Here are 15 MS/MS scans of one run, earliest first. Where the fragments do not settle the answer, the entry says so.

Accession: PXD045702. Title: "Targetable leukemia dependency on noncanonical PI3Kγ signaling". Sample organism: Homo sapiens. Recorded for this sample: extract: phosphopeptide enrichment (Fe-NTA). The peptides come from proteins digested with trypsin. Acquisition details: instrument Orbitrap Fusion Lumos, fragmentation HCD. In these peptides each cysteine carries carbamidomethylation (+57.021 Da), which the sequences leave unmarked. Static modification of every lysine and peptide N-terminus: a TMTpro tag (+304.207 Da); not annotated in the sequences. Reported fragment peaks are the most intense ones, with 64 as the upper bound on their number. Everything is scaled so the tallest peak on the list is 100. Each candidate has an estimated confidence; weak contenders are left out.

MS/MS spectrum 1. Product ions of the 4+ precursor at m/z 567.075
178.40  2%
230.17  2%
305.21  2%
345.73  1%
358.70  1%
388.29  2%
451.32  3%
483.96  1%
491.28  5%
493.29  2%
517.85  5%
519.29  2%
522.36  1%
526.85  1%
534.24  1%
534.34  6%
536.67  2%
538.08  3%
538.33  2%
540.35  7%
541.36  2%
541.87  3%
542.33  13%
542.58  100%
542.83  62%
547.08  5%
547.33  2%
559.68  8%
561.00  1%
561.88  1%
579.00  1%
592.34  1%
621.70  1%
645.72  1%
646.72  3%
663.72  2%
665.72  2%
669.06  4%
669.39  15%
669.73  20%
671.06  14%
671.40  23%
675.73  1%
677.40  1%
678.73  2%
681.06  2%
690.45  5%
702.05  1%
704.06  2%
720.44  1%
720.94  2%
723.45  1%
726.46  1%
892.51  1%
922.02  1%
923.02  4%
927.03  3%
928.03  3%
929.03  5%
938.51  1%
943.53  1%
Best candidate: ADS[+79.9663]RESLKPAAK
Posterior probability: 75%
Lower-ranked matches: -
Precursor neutral mass: 2264.271 Da
Ion assignments:
305.21,intact tag
345.73,y4²⁺
358.70,b4-H3PO4²⁺
451.32,y1
491.28,b2
522.36,y2
536.67,y9³⁺
542.58,parent-H3PO4⁴⁺
542.83,parent-H3PO4⁴⁺ isotope
561.88,y5²⁺
592.34,y10³⁺
690.45,y4
726.46,y8²⁺

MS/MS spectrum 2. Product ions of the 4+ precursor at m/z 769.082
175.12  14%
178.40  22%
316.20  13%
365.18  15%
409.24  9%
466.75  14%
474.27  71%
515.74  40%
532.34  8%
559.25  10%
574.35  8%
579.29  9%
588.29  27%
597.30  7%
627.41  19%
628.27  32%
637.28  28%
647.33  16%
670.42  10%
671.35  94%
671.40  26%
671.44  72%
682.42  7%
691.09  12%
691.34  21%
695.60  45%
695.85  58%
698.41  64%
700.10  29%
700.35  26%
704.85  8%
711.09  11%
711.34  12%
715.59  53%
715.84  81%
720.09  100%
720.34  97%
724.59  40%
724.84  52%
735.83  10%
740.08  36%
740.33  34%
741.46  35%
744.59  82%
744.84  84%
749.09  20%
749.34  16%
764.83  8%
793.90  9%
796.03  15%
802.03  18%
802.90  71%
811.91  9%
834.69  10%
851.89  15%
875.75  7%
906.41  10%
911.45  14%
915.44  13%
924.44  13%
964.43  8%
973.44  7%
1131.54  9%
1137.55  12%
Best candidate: TRS[+79.9663]WDSSS[+79.9663]PVDRPEPEAAS[+79.9663]PTTR
Posterior probability: 50%
Lower-ranked matches: T[+79.9663]RSWDSSS[+79.9663]PVDRPEPEAAS[+79.9663]PTTR - 40%
The fragments leave the site open.
Species: Homo sapiens
Precursor neutral mass: 3072.299 Da
Ion assignments (best match):
175.12,y1
316.20,b3-H3PO4²⁺
365.18,b3²⁺
409.24,b4-H3PO4²⁺
466.75,b5-H3PO4²⁺
474.27,y4
515.74,b5²⁺
559.25,b6²⁺
637.28,b8-H3PO4²⁺
647.33,y12-H3PO4²⁺
704.85,y13-H3PO4²⁺
744.59,parent-H3PO4⁴⁺
744.84,parent-H3PO4⁴⁺ isotope
764.83,parent-NH3⁴⁺
802.90,y15-H3PO4²⁺
851.89,y15²⁺
911.45,y9-H3PO4
915.44,b4
973.44,y18-H3PO4²⁺
1137.55,y11-H3PO4

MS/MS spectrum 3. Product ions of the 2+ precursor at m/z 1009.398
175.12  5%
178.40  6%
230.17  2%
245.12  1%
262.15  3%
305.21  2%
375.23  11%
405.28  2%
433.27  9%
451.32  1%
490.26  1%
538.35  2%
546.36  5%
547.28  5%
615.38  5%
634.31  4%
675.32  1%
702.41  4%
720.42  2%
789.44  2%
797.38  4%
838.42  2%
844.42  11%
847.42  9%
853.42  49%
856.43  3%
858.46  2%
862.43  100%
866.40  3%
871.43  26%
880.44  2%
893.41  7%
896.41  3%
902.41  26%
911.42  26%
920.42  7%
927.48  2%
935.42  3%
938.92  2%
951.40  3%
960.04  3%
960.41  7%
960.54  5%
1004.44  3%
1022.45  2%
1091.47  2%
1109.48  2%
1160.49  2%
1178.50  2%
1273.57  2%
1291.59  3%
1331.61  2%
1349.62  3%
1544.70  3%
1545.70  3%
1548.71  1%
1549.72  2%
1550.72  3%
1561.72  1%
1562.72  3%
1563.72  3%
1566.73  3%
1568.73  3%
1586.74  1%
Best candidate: QLSSS[+79.9663]S[+79.9663]S[+79.9663]YSGDISR
Posterior probability: 60%
Lower-ranked matches: QLS[+79.9663]SSS[+79.9663]S[+79.9663]YSGDISR - 30%; QLSS[+79.9663]SS[+79.9663]S[+79.9663]YSGDISR - 5%
The fragments leave the site open.
Species: Homo sapiens
Precursor neutral mass: 2016.781 Da
Ion assignments (best match):
175.12,y1
245.12,y2-NH3
262.15,y2
305.21,intact tag
375.23,y3
405.28,a1
433.27,b1
490.26,y4
546.36,b2
547.28,y5
615.38,b3-H2O
634.31,y6
702.41,b4-H2O
720.42,b4
789.44,b5-H3PO4
797.38,y7
866.40,y8-H3PO4
960.41,parent-H3PO4²⁺

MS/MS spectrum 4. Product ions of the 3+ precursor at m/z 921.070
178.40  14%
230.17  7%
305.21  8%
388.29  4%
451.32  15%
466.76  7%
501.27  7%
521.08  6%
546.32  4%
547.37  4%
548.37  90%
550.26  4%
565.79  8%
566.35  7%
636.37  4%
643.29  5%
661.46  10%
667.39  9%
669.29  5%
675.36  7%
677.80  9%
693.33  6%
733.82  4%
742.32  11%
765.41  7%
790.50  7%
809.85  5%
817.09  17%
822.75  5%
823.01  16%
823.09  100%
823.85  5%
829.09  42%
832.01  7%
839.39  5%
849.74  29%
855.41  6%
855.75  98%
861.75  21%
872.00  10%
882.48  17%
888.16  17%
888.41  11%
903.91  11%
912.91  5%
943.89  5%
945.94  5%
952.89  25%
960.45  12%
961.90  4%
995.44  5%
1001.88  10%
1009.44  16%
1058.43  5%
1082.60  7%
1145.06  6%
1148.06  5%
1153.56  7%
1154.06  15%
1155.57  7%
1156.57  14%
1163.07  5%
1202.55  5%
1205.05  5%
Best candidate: TAS[+79.9663]ETRS[+79.9663]EGS[+79.9663]EYEEIPK
Posterior probability: 60%
Lower-ranked matches: T[+79.9663]ASETRS[+79.9663]EGS[+79.9663]EYEEIPK - 30%
The fragments leave the site open.
Species: Homo sapiens
Precursor neutral mass: 2760.188 Da
Ion assignments (best match):
305.21,intact tag
451.32,y1
466.76,b6-H3PO4²⁺
546.32,b3-H3PO4
548.37,y2
550.26,b7-H3PO4²⁺
643.29,b9-H3PO4²⁺
661.46,y3
675.36,b4-H3PO4
790.50,y4
888.41,parent-H3PO4³⁺
945.94,y13-H3PO4²⁺
1001.88,b14-H3PO4²⁺
1058.43,b15-H3PO4²⁺
1082.60,y6

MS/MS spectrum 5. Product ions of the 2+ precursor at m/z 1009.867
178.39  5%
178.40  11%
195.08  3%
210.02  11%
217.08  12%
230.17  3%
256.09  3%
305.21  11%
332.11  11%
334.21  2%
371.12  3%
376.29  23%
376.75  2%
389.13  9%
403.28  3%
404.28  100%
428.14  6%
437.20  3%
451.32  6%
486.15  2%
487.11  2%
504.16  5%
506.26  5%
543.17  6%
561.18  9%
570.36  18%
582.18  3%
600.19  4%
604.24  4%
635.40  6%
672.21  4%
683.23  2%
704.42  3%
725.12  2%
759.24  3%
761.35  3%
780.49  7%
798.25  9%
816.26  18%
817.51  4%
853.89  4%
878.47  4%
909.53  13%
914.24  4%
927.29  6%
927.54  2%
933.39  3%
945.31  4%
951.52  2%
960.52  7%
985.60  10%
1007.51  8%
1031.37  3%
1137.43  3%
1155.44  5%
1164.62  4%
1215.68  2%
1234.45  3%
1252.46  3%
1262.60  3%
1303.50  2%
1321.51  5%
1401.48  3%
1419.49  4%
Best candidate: VPS[+79.9663]PLEGS[+79.9663]EGDGDT[+79.9663]D
Posterior probability: 99%
Lower-ranked matches: -
PTMs: phosphorylation on S3, phosphorylation on S8 and phosphorylation on T14
Formula: C67[13C]7H119N16[15N]2O41P3
Share of listed intensity explained: 53%
Species: Homo sapiens
Precursor neutral mass: 2017.719 Da
Ion assignments:
217.08,y2-H3PO4
305.21,intact tag
332.11,y3-H3PO4
376.29,a1
389.13,y4-H3PO4
404.28,b1
487.11,y4
504.16,y5-H3PO4
561.18,y6-H3PO4
570.36,b3-H3PO4
604.24,int. PS[+79.9663]PLE
780.49,b5-H3PO4
878.47,b5
909.53,b6-H3PO4
914.24,y9-H3PO4
1007.51,b6
1262.60,b9-H3PO4

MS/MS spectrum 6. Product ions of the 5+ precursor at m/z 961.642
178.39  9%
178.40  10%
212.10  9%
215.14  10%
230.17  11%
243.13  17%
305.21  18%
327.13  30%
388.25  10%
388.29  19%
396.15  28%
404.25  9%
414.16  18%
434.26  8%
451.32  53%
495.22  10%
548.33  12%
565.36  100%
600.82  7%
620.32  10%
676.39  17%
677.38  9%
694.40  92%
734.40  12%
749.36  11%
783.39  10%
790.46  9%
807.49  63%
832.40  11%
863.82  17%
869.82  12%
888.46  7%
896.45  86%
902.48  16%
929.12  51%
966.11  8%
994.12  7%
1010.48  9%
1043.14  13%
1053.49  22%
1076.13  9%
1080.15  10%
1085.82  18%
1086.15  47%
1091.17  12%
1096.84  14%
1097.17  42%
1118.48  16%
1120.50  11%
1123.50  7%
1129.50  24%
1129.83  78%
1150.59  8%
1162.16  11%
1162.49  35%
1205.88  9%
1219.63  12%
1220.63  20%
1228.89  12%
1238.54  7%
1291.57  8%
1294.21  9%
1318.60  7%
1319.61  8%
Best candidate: EGEET[+79.9663]EGS[+79.9663]EEDDKENDKTEEMPNDSVLENK as its M+1 isotope
Posterior probability: 30%
Lower-ranked matches: EGEET[+79.9663]EGSEEDDKENDKTEEMPNDS[+79.9663]VLENK as its M+1 isotope - 30%; EGEET[+79.9663]EGSEEDDKENDKT[+79.9663]EEMPNDSVLENK as its M+1 isotope - 10%; EGEETEGS[+79.9663]EEDDKENDKTEEMPNDS[+79.9663]VLENK as its M+1 isotope - 10%
The fragments leave the site open.
Precursor neutral mass: 4803.174 Da (M+1 peak)
Ion assignments (best match):
305.21,intact tag
327.13,int. PND
404.25,y4²⁺
414.16,int. PNDS
434.26,b1
451.32,y1
548.33,y2-NH3
565.36,y2
620.32,b3
676.39,y3-H2O
677.38,y3-NH3
694.40,y3
749.36,b4
790.46,y4-NH3
807.49,y4
832.40,b5-H3PO4
1118.48,b20³⁺
1162.16,b21³⁺
1162.49,b21³⁺ isotope

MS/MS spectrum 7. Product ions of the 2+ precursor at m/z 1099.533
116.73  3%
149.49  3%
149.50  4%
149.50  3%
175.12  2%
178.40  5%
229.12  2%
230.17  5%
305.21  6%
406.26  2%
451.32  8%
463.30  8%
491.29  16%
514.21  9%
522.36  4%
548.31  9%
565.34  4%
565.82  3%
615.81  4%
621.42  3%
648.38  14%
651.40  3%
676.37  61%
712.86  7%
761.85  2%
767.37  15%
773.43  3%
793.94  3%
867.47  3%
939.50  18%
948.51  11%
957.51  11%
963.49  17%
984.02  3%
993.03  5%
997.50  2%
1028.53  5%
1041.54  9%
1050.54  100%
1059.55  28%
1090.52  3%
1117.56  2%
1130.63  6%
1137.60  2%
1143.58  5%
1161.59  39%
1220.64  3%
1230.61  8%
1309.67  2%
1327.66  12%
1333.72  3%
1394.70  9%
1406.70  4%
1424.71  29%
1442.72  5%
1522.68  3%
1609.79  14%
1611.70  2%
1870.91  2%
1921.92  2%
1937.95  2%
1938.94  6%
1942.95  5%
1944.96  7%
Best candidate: WGQPPS[+79.9663]PTPVPRPPDAD
Posterior probability: 85%
Lower-ranked matches: WGQPPSPT[+79.9663]PVPRPPDAD - 10%
The fragments leave the site open.
PTMs: phosphorylation on S6
Formula: C90[13C]7H146N23[15N]2O31P
Share of listed intensity explained: 71%
Species: Homo sapiens
Precursor neutral mass: 2197.051 Da
Ion assignments (best match):
305.21,intact tag
463.30,a1
491.29,b1
514.21,y5
548.31,b2
615.81,y12-H3PO4²⁺
648.38,a3
676.37,b3
712.86,y14-H3PO4²⁺
761.85,y14²⁺
767.37,y7
773.43,b4
793.94,b12-H3PO4²⁺
939.50,b6-H3PO4
948.51,b15-H3PO4²⁺
963.49,y9
984.02,b16-H3PO4²⁺
997.50,b15²⁺
1050.54,parent-H3PO4²⁺
1090.52,parent-H2O²⁺
1137.60,b8-H3PO4
1143.58,y11-H2O
1161.59,y11
1230.61,y12-H3PO4
1327.66,y13-H3PO4
1333.72,b10-H3PO4
1424.71,y14-H3PO4
1522.68,y14
1609.79,y16-H3PO4

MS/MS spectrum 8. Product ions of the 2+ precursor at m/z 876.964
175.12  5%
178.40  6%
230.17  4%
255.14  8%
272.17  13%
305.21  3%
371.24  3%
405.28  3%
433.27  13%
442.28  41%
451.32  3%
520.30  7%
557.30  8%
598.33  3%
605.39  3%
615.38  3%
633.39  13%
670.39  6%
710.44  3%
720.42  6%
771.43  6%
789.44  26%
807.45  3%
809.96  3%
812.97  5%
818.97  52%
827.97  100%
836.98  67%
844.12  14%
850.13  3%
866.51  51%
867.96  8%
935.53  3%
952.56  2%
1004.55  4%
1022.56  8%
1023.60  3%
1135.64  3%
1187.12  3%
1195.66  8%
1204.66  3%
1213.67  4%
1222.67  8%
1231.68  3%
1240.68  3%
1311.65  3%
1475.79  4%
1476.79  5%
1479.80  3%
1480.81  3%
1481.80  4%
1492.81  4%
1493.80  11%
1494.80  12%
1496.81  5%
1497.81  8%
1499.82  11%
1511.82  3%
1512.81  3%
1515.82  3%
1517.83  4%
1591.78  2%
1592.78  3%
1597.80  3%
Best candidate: QSISS[+79.9663]PVLDAVPR
Posterior probability: 99%
Lower-ranked matches: -
PTMs: phosphorylation on S5
Formula: C67[13C]7H127N18[15N]2O26P
Share of listed intensity explained: 54%
Species: Homo sapiens
Precursor neutral mass: 1751.913 Da
Ion assignments:
175.12,y1
255.14,y2-NH3
272.17,y2
305.21,intact tag
371.24,y3
405.28,a1
433.27,b1
442.28,y4
520.30,b2
557.30,y5
605.39,a3
615.38,b3-H2O
633.39,b3
670.39,y6
720.42,b4
789.44,b5-H3PO4
827.97,parent-H3PO4²⁺
866.51,y8
867.96,parent-H2O²⁺
935.53,y9-H3PO4
1022.56,y10-H3PO4
1135.64,y11-H3PO4
1213.67,b9-H3PO4
1222.67,y12-H3PO4
1311.65,b9

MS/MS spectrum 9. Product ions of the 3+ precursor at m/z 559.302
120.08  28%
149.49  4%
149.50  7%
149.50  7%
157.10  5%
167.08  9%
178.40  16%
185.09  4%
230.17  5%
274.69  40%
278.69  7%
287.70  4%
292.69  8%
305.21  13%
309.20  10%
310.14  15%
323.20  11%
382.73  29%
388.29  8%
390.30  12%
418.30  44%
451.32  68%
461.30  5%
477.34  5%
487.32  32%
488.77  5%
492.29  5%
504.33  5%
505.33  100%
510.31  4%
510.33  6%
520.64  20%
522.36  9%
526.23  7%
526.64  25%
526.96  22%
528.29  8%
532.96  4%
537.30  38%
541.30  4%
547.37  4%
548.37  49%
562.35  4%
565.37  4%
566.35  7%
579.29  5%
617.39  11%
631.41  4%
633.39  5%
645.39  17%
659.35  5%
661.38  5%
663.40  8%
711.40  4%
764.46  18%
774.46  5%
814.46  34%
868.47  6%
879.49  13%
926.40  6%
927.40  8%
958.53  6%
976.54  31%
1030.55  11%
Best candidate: ISPPDFS[+79.9663]PK
Posterior probability: 99%
Lower-ranked matches: -
PTMs: phosphorylation on S7
Formula: C62[13C]14H121N12[15N]4O23P
Share of listed intensity explained: 70%
Species: Homo sapiens
Precursor neutral mass: 1674.884 Da
Ion assignments:
120.08,imm F
157.10,int. SP-CO
167.08,int. SP-H2O
185.09,int. SP
274.69,y2²⁺
305.21,intact tag
309.20,y3-H3PO4²⁺
310.14,int. PPD
382.73,y4-H3PO4²⁺
390.30,a1
418.30,b1
451.32,y1
477.34,a2
487.32,b2-H2O
488.77,y6-H3PO4²⁺
505.33,b2
526.64,parent-H3PO4³⁺
537.30,y7-H3PO4²⁺
548.37,y2
617.39,y3-H3PO4
764.46,y4-H3PO4
814.46,b5
879.49,y5-H3PO4
976.54,y6-H3PO4
1030.55,b7-H3PO4

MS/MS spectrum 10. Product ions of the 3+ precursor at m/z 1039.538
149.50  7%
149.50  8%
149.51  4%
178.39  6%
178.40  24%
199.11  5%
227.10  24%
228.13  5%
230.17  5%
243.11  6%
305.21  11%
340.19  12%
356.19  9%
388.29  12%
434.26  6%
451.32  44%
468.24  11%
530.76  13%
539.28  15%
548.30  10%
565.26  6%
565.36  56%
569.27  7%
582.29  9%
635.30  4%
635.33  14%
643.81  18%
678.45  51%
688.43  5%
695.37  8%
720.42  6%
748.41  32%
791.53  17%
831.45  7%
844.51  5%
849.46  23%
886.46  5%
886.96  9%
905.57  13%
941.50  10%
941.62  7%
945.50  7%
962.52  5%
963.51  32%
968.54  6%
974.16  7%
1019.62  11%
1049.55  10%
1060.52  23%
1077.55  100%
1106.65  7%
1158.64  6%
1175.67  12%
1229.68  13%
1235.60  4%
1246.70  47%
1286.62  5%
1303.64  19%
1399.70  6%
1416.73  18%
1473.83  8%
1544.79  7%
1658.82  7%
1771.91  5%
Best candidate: ENSLTNNPELQNIAS[+79.9663]SNNLLNK as its M+1 isotope
Posterior probability: 90%
Lower-ranked matches: ENSLTNNPELQNIASS[+79.9663]NNLLNK as its M+1 isotope - 10%
The fragments leave the site open.
PTMs: phosphorylation on S15
Formula: C116[13C]14H218N33[15N]4O48P
Share of listed intensity explained: 77%
Species: Homo sapiens
Precursor neutral mass: 3115.592 Da (M+1 peak)
Ion assignments (best match):
199.11,int. PE-CO
227.10,int. PE
228.13,int. NI
243.11,int. QN
305.21,intact tag
340.19,int. PEL
356.19,int. LQN
434.26,b1
451.32,y1
468.24,int. PELQ
548.30,b2
565.36,y2
582.29,int. PELQN
635.33,b3
678.45,y3
695.37,int. PELQNI
720.42,a4
748.41,b4
791.53,y4
831.45,b5-H2O
849.46,b5
905.57,y5
945.50,b6-H2O
963.51,b6
1019.62,y6
1049.55,a7
1060.52,b7-NH3
1077.55,b7
1106.65,y7
1175.67,y8-H3PO4
1246.70,y9-H3PO4
1286.62,b9-NH3
1303.64,b9
1399.70,b10-NH3
1416.73,b10
1473.83,y11-H3PO4
1544.79,b11
1658.82,b12
1771.91,b13

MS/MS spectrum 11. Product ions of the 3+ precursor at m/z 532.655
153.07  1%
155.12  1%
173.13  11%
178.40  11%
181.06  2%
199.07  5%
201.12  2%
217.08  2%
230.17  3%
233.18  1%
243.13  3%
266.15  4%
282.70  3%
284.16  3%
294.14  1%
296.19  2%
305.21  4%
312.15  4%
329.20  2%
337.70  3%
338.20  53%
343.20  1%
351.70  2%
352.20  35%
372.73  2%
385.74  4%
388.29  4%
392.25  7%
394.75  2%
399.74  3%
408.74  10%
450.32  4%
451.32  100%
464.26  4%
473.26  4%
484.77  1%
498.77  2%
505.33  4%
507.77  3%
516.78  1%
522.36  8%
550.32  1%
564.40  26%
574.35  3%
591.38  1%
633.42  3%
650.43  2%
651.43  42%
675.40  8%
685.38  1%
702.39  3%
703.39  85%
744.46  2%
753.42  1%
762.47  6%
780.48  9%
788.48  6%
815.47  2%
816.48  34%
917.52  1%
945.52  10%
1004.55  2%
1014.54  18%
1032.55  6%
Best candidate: SLS[-18.0106]ELESLK
Posterior probability: 85%
Lower-ranked matches: -
PTMs: dehydration on S3
Formula: C59[13C]14H124N12[15N]4O22
Share of listed intensity explained: 69%
Species: Homo sapiens
Precursor neutral mass: 1594.943 Da
Ion assignments:
173.13,int. SL-CO
181.06,int. S[-18.0106]E-H2O
199.07,int. S[-18.0106]E
201.12,int. SL
217.08,int. ES
243.13,int. EL
282.70,y2²⁺
294.14,int. LS[-18.0106]E-H2O
305.21,intact tag
312.15,int. LS[-18.0106]E
392.25,b1
451.32,y1
505.33,b2
564.40,y2
574.35,b3
633.42,y3-H2O
651.43,y3
675.40,a4
685.38,b4-H2O
703.39,b4
762.47,y4-H2O
780.48,y4
788.48,a5
816.48,b5
917.52,a6
945.52,b6
1004.55,a7
1014.54,b7-H2O
1032.55,b7

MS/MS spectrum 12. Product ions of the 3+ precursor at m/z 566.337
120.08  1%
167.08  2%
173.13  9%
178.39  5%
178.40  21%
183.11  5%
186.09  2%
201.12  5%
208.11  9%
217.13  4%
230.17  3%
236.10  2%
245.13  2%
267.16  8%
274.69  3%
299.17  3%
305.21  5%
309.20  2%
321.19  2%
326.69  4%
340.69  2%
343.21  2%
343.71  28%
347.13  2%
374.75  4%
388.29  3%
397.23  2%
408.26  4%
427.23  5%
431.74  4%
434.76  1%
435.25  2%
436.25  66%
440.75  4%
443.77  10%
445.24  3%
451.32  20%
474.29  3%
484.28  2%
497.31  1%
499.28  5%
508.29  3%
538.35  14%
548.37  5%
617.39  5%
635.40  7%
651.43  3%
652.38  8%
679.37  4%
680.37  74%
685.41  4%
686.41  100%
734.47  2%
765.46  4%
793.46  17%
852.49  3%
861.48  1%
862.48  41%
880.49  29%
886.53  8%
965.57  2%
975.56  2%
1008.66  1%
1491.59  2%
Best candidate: MPFLSIS[-18.0106]SPK
Posterior probability: 55%
Lower-ranked matches: MPFLSISS[-18.0106]PK - 30%
The fragments leave the site open.
Species: Homo sapiens
Precursor neutral mass: 1695.989 Da
Ion assignments (best match):
120.08,imm F
173.13,int. LS-CO
183.11,int. IS[-18.0106]
201.12,int. LS
217.13,int. PF-CO
245.13,int. PF
274.69,y2²⁺
305.21,intact tag
309.20,y3-H2O²⁺
343.71,y4-H2O²⁺
408.26,a1
436.25,b1
443.77,y6-H2O²⁺
445.24,int. PFLS
451.32,y1
548.37,y2
617.39,y3-H2O
635.40,y3
652.38,a3
680.37,b3
686.41,y4-H2O
765.46,a4
793.46,b4
852.49,a5
862.48,b5-H2O
880.49,b5
886.53,y6-H2O
975.56,b6-H2O

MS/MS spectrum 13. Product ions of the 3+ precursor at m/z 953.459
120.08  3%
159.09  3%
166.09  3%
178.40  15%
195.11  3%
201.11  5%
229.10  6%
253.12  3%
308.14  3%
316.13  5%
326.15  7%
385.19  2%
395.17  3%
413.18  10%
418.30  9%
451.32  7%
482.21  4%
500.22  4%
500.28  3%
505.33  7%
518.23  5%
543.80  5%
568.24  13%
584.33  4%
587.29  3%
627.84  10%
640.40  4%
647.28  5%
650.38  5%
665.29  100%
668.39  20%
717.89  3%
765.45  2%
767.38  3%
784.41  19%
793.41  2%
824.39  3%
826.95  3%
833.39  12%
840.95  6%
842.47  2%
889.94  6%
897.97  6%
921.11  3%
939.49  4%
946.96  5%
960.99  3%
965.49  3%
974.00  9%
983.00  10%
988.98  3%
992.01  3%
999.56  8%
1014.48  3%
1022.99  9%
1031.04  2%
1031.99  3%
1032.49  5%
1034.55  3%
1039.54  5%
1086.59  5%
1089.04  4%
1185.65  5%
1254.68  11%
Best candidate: LSYPPHSVS[+79.9663]PTDINTSLPPMSSF
Posterior probability: 99%
Lower-ranked matches: -
PTMs: phosphorylation on S9
Formula: C119[13C]7H194N27[15N]2O42PS
Share of listed intensity explained: 74%
Species: Homo sapiens
Precursor neutral mass: 2857.355 Da
Ion assignments:
120.08,imm F
166.09,y1
195.11,int. PP
201.11,int. PM-CO
229.10,int. PM
253.12,y2
316.13,int. PMS
326.15,int. PPM
413.18,int. PPMS
418.30,b1
500.22,int. PPMSS
500.28,b6²⁺
505.33,b2
543.80,b7²⁺
568.24,y5
584.33,b8-H2O²⁺
627.84,b9-H3PO4²⁺
640.40,a3
647.28,y6-H2O
650.38,b3-H2O
665.29,y6
668.39,b3
765.45,b4
784.41,b12-H3PO4²⁺
824.39,b12-H2O²⁺
833.39,b12²⁺
840.95,b13-H3PO4²⁺
889.94,b13²⁺
897.97,b14-H3PO4²⁺
946.96,b14²⁺
988.98,b15-NH3²⁺
992.01,b16-H3PO4²⁺
999.56,b6
1031.99,b16-H2O²⁺
1032.49,b16-H2O²⁺ isotope
1086.59,b7
1185.65,b8
1254.68,b9-H3PO4

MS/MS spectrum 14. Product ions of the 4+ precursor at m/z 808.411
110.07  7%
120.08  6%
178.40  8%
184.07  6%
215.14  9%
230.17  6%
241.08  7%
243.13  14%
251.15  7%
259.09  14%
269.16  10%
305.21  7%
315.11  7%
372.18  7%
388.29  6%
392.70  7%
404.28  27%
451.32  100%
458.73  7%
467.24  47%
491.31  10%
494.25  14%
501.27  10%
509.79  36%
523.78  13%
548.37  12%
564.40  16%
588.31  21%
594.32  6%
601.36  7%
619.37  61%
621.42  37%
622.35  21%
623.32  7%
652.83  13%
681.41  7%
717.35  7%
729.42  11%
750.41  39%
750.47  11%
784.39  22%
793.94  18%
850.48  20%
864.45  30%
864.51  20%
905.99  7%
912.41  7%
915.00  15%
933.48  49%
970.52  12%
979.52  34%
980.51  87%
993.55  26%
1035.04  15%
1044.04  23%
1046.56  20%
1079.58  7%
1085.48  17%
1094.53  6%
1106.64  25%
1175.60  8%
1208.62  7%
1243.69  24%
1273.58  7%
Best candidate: VSQMNS[+79.9663]LEQ[+0.9840]ELETIHLENEGLK
Posterior probability: 90%
Lower-ranked matches: -
PTMs: phosphorylation on S6 and deamidation on Q9
Formula: C123[13C]14H227N30[15N]4O50PS
Share of listed intensity explained: 65%
Species: Homo sapiens
Precursor neutral mass: 3229.615 Da
Ion assignments:
110.07,imm H
215.14,int. TI
241.08,int. EQ[+0.9840]-H2O
243.13,int. LE
251.15,int. IH
259.09,int. EQ[+0.9840]
305.21,intact tag
372.18,int. LEQ[+0.9840]
404.28,b1
451.32,y1
491.31,b2
564.40,y2
601.36,b3-H2O
619.37,b3
621.42,y3
622.35,y8²⁺
729.42,y10²⁺
750.41,b4
750.47,y4
793.94,y11²⁺
850.48,y12²⁺
864.45,b5
864.51,y5
905.99,y13-H2O²⁺
915.00,y13²⁺
933.48,b6-H3PO4
970.52,y14-H2O²⁺
979.52,y14²⁺
993.55,y6
1035.04,y15-H2O²⁺
1044.04,y15²⁺
1046.56,b7-H3PO4
1106.64,y7
1175.60,b8-H3PO4
1243.69,y8
1273.58,b8

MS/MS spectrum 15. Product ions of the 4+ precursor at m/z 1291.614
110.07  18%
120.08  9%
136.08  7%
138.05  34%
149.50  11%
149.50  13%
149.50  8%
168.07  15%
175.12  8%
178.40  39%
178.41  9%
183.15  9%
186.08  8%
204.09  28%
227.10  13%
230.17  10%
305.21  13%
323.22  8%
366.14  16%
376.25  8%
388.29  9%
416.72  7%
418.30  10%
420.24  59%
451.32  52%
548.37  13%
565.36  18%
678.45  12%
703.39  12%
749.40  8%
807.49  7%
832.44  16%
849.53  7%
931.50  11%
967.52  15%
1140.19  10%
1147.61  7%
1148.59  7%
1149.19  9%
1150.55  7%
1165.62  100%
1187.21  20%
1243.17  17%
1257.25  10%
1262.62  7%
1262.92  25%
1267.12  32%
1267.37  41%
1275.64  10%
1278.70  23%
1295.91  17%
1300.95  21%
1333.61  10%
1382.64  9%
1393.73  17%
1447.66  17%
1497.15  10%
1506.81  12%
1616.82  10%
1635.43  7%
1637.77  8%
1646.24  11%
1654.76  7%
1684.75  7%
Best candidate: DPSVEVTQDLIDES[+79.9663]EEERFEEMPETSHLIDLPTCELNK as its M+1 isotope
Posterior probability: 70%
Lower-ranked matches: DPSVEVTQDLIDESEEERFEEMPETS[+79.9663]HLIDLPTCELNK as its M+1 isotope - 15%; DPSVEVTQDLIDESEEERFEEMPET[+79.9663]SHLIDLPTCELNK as its M+1 isotope - 5%
The fragments leave the site open.
Species: Homo sapiens
Precursor neutral mass: 5162.427 Da (M+1 peak)
Ion assignments (best match):
110.07,imm H
120.08,imm F
227.10,int. PE
305.21,intact tag
420.24,b1
451.32,y1
565.36,y2
678.45,y3
703.39,b4
807.49,y4
832.44,b5
931.50,b6
967.52,y5
1147.61,y7-H2O
1148.59,y7-NH3
1165.62,y7
1275.64,b9
1278.70,y8
1393.73,y9
1447.66,b22-H3PO4²⁺
1506.81,y10
1616.82,b12
1654.76,b26-H3PO4²⁺